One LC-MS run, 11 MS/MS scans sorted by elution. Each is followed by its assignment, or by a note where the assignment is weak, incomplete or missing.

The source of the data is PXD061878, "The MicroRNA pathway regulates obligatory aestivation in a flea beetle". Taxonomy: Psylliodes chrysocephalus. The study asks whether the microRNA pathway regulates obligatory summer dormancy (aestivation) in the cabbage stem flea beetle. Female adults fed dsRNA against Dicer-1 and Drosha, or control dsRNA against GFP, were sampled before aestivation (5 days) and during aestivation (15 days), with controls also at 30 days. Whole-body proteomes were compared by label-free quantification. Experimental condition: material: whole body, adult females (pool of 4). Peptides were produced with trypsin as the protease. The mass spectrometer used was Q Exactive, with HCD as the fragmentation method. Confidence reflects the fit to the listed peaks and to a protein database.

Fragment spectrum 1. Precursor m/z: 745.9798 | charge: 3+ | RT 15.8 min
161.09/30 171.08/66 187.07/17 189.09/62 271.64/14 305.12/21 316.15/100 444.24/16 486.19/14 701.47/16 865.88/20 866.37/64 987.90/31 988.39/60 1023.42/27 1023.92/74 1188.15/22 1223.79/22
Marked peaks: 316.15 [y3], 444.24 [y4], 865.88 [y16++], 987.90 [y18++], 1023.42 [y19++], 189.09 [b2], 171.08 [b2-H2O], 486.19 [b5-H2O], 161.09 [a2], 187.07 [internal AD], 866.37 [y16++ isotope], 988.39 [y18++ isotope], 1023.92 [y19++ isotope]
Suggested sequence: STADESESASHEETEAEKPAE isolated at M+2
Est. probability: 90%
Modifications: none | Theoretical neutral mass: 2232.9142 Da | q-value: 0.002 | Organism: Psylliodes chrysocephalus

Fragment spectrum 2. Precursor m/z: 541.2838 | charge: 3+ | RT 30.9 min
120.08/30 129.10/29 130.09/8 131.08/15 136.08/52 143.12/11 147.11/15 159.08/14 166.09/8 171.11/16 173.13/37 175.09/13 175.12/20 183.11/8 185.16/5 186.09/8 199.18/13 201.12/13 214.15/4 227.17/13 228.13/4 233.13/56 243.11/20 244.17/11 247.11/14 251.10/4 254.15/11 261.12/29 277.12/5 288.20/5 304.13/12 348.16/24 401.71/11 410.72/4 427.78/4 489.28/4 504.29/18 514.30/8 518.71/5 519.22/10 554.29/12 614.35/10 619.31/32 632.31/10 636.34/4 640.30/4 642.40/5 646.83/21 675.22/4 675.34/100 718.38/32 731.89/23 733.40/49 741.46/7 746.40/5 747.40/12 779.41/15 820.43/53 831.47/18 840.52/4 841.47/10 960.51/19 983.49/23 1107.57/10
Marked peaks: 147.11 [y1], 504.29 [y4], 619.31 [y5], 718.38 [y6], 831.47 [y7], 960.51 [y8], 1107.57 [y9], 554.29 [y9++], 646.83 [y11++], 675.34 [y12++], 731.89 [y13++], 159.08 [b2], 129.10 [y1-H2O], 130.09 [y1-NH3], 254.15 [b3-H2O], 131.08 [a2], 244.17 [a3], 228.13 [internal IGG], 243.11 [internal GGQ], 120.08 [immonium F]
Suggested sequence: ASIGGQFELVDSNRK isolated at M+1
Est. probability: 99%
Modifications: none | Theoretical neutral mass: 1619.8267 Da | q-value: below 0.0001 | Organism: Psylliodes chrysocephalus

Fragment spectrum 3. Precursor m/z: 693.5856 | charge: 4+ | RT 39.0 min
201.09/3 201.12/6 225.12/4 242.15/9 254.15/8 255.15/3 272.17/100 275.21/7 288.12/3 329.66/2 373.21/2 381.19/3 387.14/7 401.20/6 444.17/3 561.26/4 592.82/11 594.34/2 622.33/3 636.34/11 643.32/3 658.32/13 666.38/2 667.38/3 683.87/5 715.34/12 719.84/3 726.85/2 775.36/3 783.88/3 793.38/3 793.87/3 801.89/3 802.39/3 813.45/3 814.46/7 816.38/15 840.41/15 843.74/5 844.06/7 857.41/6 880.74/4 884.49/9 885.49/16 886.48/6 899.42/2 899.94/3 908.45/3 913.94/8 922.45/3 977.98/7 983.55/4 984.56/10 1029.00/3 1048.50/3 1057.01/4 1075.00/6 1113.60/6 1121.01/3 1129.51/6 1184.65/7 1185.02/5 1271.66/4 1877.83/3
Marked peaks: 272.17 [y2], 561.26 [y5], 658.32 [y6], 329.66 [y6++], 715.34 [y7], 816.38 [y8], 1075.00 [y19++], 843.74 [y23+++], 242.15 [b2], 622.33 [b6], 726.85 [b13++], 840.41 [b15++], 913.94 [b16++], 977.98 [b17++], 1057.01 [b19++], 255.15 [y2-NH3], 225.12 [b2-NH3], 1048.50 [b19-NH3++], 594.34 [a6], 201.09 [internal EA], 381.19 [internal GVSH]
Suggested sequence: IQGVSHPEADRFDINFQTGPSSDPR isolated at M+1
Est. probability: 90%
Modifications: none | Theoretical neutral mass: 2769.3107 Da | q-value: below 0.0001 | Organism: Psylliodes chrysocephalus

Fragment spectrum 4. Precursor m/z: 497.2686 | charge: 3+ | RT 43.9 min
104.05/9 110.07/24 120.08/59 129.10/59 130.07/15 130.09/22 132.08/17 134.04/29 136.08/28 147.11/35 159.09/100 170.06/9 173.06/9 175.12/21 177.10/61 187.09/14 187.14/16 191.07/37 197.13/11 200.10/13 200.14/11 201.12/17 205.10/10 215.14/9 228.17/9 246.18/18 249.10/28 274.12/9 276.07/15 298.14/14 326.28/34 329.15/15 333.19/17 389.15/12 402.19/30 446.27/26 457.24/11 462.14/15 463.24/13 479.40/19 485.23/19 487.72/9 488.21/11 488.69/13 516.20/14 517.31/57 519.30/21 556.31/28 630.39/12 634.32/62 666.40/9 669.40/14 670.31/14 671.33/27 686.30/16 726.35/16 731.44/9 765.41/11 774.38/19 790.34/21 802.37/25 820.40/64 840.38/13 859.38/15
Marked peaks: 147.11 [y1], 246.18 [y2], 519.30 [y4], 634.32 [y5], 820.40 [y6], 228.17 [b2], 556.31 [b5], 669.40 [b6], 129.10 [y1-H2O], 130.09 [y1-NH3], 402.19 [y6-NH3++], 329.15 [internal AQE], 389.15 [internal DC[Carbamidomethyl]I], 462.14 [internal WDC[Carbamidomethyl]], 159.09 [immonium W]
Suggested sequence: VKAQELWDC[Carbamidomethyl]IVK isolated at M+1
Est. probability: 99%
Modifications: carbamidomethylation on C9 | Theoretical neutral mass: 1487.7806 Da | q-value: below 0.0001 | Organism: Psylliodes chrysocephalus

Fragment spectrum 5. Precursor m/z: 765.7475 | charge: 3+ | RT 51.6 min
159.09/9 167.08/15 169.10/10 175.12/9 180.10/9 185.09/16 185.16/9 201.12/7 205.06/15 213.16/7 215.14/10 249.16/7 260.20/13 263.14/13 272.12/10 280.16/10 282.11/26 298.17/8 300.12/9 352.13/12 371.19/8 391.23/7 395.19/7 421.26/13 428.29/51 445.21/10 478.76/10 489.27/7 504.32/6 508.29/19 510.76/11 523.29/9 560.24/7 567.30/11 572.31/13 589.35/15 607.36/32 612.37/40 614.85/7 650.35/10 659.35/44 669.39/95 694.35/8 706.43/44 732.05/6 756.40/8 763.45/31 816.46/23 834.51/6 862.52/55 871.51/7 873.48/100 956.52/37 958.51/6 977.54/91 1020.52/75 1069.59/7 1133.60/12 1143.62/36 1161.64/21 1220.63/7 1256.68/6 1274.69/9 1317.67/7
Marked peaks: 260.20 [y2], 428.29 [y4], 612.37 [y6], 669.39 [y7], 816.46 [y8], 873.48 [y9], 1020.52 [y10], 510.76 [y10++], 1133.60 [y11], 567.30 [y11++], 1220.63 [y12], 1317.67 [y13], 659.35 [y13++], 213.16 [b2], 421.26 [b4], 508.29 [b5], 607.36 [b6], 706.43 [b7], 763.45 [b8], 862.52 [b9], 977.54 [b10], 489.27 [b10++], 1161.64 [b12], 1274.69 [b13], 249.16 [y5-H2O++], 298.17 [y6-NH3++], 956.52 [y10-CH4SO], 478.76 [y10-CH4SO++], 650.35 [y13-H2O++], 589.35 [b6-H2O], 1143.62 [b12-H2O], 572.31 [b12-H2O++], 185.16 [a2], 167.08 [internal PS-H2O], 169.10 [internal PA], 185.09 [internal PS], 201.12 [internal SI], 205.06 [internal M[Oxidation]G], 272.12 [internal GVD], 282.11 [internal DPS-H2O], 300.12 [internal DPS], 352.13 [internal M[Oxidation]GF], 371.19 [internal VGVD], 445.21 [internal PSIM[Oxidation]]
Suggested sequence: IVAHSVVGVDPSIM[Oxidation]GFGPSPAIK isolated at M+1
Est. probability: 99%
Modifications: oxidation on M14 | Theoretical neutral mass: 2293.2140 Da | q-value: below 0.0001 | Organism: Psylliodes chrysocephalus

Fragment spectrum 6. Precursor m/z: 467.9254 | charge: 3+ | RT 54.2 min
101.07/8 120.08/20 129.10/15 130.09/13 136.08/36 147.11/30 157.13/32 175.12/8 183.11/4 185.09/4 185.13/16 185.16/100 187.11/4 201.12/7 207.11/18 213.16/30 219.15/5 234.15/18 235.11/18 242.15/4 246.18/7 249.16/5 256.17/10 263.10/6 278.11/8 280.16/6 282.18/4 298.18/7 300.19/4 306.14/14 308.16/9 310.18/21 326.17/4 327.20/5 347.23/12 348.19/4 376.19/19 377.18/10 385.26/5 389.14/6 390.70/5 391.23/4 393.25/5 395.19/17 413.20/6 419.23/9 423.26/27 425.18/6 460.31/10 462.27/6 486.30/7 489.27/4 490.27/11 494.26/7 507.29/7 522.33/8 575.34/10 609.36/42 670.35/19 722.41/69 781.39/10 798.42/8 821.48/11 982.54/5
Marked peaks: 147.11 [y1], 246.18 [y2], 393.25 [y3], 507.29 [y4], 670.35 [y5], 798.42 [y6], 982.54 [y8], 185.13 [b2], 256.17 [b3], 419.23 [b4], 490.27 [b5], 129.10 [y1-H2O], 130.09 [y1-NH3], 781.39 [y6-NH3], 157.13 [a2], 391.23 [a4], 462.27 [a5], 306.14 [internal AYA], 348.19 [internal LAY], 425.18 [internal YNF], 101.07 [immonium Q], 120.08 [immonium F], 136.08 [immonium Y]
Suggested sequence: ALAYALQYNFVK isolated at M+1
Est. probability: 99%
Modifications: none | Theoretical neutral mass: 1399.7500 Da | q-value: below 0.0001 | Organism: Psylliodes chrysocephalus

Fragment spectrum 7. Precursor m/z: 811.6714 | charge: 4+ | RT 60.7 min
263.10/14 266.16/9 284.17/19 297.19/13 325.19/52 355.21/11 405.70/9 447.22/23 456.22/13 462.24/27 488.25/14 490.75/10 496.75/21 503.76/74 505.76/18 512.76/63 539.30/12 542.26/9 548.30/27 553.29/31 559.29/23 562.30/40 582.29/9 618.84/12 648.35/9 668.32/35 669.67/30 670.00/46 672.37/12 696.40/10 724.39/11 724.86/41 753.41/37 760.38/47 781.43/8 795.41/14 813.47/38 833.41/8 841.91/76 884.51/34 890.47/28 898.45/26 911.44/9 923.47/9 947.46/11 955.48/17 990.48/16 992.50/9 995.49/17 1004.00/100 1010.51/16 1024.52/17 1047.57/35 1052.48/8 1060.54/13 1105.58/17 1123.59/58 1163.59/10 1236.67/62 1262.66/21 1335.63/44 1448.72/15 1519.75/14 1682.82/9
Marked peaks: 284.17 [y2], 355.21 [y3], 753.41 [y7], 890.47 [y8], 1163.59 [y10], 582.29 [y10++], 1335.63 [y12], 668.32 [y12++], 1448.72 [y13], 724.86 [y13++], 1519.75 [y14], 760.38 [y14++], 1682.82 [y15], 841.91 [y15++], 898.45 [y16++], 955.48 [y17++], 1004.00 [y18++], 669.67 [y18+++], 1060.54 [y19++], 648.35 [b6], 795.41 [b7], 923.47 [b8], 462.24 [b8++], 1024.52 [b9], 512.76 [b9++], 1123.59 [b10], 562.30 [b10++], 1236.67 [b11], 618.84 [b11++], 724.39 [b13++], 266.16 [y2-H2O], 833.41 [y15-NH3++], 995.49 [y18-NH3++], 503.76 [b9-H2O++], 1105.58 [b10-H2O], 553.29 [b10-H2O++], 325.19 [internal LPN], 488.25 [internal PNIY], 559.29 [internal PNIYA], 672.37 [internal PNIYAI], 670.00 [y18+++ isotope]
Suggested sequence: IPVNSHFQTVLPNIYAIGDC[Carbamidomethyl]IHGPMLAHK isolated at M+1
Est. probability: 98%
Modifications: carbamidomethylation on C20 | Theoretical neutral mass: 3241.6529 Da | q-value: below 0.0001 | Organism: Psylliodes chrysocephalus

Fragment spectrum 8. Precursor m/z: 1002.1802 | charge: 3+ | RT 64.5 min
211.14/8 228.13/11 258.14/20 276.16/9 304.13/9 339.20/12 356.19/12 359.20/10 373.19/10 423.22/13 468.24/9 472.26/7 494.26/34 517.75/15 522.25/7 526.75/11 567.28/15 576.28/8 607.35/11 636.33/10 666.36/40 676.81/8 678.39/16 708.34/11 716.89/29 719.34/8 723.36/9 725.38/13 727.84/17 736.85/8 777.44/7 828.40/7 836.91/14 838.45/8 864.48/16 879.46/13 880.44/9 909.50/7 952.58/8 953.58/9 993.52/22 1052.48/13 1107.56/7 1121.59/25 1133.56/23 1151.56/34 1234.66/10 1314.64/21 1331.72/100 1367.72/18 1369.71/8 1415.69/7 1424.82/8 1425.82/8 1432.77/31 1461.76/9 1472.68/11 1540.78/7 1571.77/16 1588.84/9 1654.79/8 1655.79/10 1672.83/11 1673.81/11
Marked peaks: 276.16 [y2], 423.22 [y3], 494.26 [y4], 607.35 [y5], 678.39 [y6], 864.48 [y8], 993.52 [y9], 1121.59 [y10], 1234.66 [y11], 1331.72 [y12], 666.36 [y12++], 1432.77 [y13], 716.89 [y13++], 1588.84 [y15], 228.13 [b2], 356.19 [b3], 723.36 [b6], 1052.48 [b9], 526.75 [b9++], 1151.56 [b10], 576.28 [b10++], 1314.64 [b11], 1415.69 [b12], 708.34 [b12++], 1472.68 [b13], 736.85 [b13++], 1571.77 [b14], 1672.83 [b15], 836.91 [b15++], 258.14 [y2-H2O], 517.75 [b9-H2O++], 1133.56 [b10-H2O], 567.28 [b10-H2O++], 727.84 [b13-H2O++], 1654.79 [b15-H2O], 1655.79 [b15-NH3], 828.40 [b15-NH3++], 211.14 [internal PI], 339.20 [internal PIQ], 359.20 [internal TGVT], 468.24 [internal PIQE], 472.26 [internal LQMV]
Suggested sequence: NLQMVHQNSVYTGVTPIQESVAIAFEK isolated at M+1
Est. probability: 99%
Modifications: none | Theoretical neutral mass: 3002.5172 Da | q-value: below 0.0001 | Organism: Psylliodes chrysocephalus

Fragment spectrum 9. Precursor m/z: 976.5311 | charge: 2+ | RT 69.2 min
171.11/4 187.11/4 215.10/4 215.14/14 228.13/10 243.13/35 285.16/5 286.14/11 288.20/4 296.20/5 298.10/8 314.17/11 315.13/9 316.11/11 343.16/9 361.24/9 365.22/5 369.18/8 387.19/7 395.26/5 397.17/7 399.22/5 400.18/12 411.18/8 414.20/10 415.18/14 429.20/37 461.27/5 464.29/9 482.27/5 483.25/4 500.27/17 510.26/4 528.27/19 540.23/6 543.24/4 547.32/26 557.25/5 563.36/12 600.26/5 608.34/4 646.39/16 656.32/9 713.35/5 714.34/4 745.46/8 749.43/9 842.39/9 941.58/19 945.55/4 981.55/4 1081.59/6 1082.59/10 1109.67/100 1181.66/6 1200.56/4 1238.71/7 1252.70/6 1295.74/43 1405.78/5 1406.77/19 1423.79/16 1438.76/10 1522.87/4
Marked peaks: 361.24 [y3], 547.32 [y4], 646.39 [y5], 745.46 [y6], 941.58 [y8], 1109.67 [y10], 1238.71 [y11], 1295.74 [y12], 1423.79 [y13], 1522.87 [y14], 243.13 [b2], 314.17 [b3], 429.20 [b4], 528.27 [b5], 656.32 [b6], 713.35 [b7], 842.39 [b8], 1405.78 [y13-H2O], 1406.77 [y13-NH3], 411.18 [b4-H2O], 510.26 [b5-H2O], 215.14 [a2], 500.27 [a5], 187.11 [internal DV-CO], 215.10 [internal DV], 228.13 [internal VQ], 285.16 [internal VQG], 286.14 [internal ADV], 296.20 [internal PVV], 298.10 [internal EAD-H2O], 315.13 [internal QGE], 316.11 [internal EAD], 343.16 [internal DVQ], 365.22 [internal PAPV], 395.26 [internal PVVV], 400.18 [internal DVQG], 414.20 [internal ADVQ], 415.18 [internal EADV], 464.29 [internal PAPVV], 563.36 [internal PAPVVV]
Suggested sequence: LEADVQGEPAPVVVWTLK isolated at M+1
Est. probability: 99%
Modifications: none | Theoretical neutral mass: 1950.0462 Da | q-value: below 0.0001 | Organism: Psylliodes chrysocephalus

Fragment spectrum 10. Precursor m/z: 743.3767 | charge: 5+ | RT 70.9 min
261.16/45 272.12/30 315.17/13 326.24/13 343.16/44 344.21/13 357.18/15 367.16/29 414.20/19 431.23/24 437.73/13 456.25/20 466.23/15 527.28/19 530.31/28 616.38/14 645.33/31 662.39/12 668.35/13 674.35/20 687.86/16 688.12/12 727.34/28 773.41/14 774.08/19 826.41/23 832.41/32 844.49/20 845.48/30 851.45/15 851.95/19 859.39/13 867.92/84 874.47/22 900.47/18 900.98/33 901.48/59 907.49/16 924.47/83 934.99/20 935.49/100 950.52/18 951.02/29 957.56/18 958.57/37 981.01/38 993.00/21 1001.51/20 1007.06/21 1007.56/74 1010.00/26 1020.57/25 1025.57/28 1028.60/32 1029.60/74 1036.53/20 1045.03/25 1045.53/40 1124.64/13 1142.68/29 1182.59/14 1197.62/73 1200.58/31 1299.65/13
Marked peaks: 431.23 [y4], 530.31 [y5], 645.33 [y6], 1001.51 [y9], 1197.62 [y11], 832.41 [y15++], 867.92 [y16++], 924.47 [y17++], 981.01 [y18++], 1045.03 [y19++], 826.41 [y23+++], 261.16 [b2], 1036.53 [y19-NH3++], 674.35 [b7-H2O], 773.41 [b8-H2O], 874.47 [b9-H2O], 315.17 [internal SVQ], 343.16 [internal IND], 357.18 [internal ENL], 456.25 [internal VENL], 1045.53 [y19++ isotope]
Suggested sequence: IFVSSGTVTINDDSSVQILAEEAHPVENLDVNAAR isolated at M+2
Est. probability: 80%
Alternatives: IFVSSGTVTIN[Deamidated]DDSSVQILAEEAHPVENLDVNAAR isolated at M+1 (5%)
A deamidated peptide is hard to tell from a heavier isotope of the unmodified one.
Organism: Psylliodes chrysocephalus

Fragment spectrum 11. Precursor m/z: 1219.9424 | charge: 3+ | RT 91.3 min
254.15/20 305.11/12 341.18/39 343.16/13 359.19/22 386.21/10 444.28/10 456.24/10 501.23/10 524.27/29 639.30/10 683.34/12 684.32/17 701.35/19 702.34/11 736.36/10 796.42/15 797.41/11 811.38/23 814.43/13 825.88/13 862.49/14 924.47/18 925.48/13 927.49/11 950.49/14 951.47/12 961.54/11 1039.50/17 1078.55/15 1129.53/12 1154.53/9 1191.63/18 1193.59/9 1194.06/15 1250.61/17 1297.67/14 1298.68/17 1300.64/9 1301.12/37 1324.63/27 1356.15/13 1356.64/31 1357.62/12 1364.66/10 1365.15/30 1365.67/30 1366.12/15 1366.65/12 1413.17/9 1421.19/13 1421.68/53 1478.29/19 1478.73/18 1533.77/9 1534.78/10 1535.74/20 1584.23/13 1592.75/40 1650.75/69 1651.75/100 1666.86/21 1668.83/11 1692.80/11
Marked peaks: 524.27 [y4], 639.30 [y5], 811.38 [y7], 924.47 [y8], 1039.50 [y9], 1154.53 [y10], 1324.63 [y12], 1650.75 [y15], 825.88 [y15++], 1129.53 [y20++], 1194.06 [y21++], 1250.61 [y22++], 1301.12 [y23++], 1365.15 [y24++], 1421.68 [y25++], 1535.74 [y27++], 1592.75 [y28++], 1692.80 [y30++], 359.19 [b4], 701.35 [b7], 814.43 [b8], 1366.65 [b25++], 1356.15 [y24-H2O++], 1356.64 [y24-NH3++], 1413.17 [y25-NH3++], 1584.23 [y28-NH3++], 254.15 [b3-H2O], 341.18 [b4-H2O], 683.34 [b7-H2O], 684.32 [b7-NH3], 796.42 [b8-H2O], 797.41 [b8-NH3], 1300.64 [b24-NH3++], 343.16 [internal LND], 1651.75 [y15 isotope]
Suggested sequence: ISASLNDLLQTLEN[Deamidated]IEHIPNDGLDDITADTFEK isolated at M+2
Est. probability: 85%
Modifications: deamidation on N14 | Theoretical neutral mass: 3654.7788 Da | Organism: Psylliodes chrysocephalus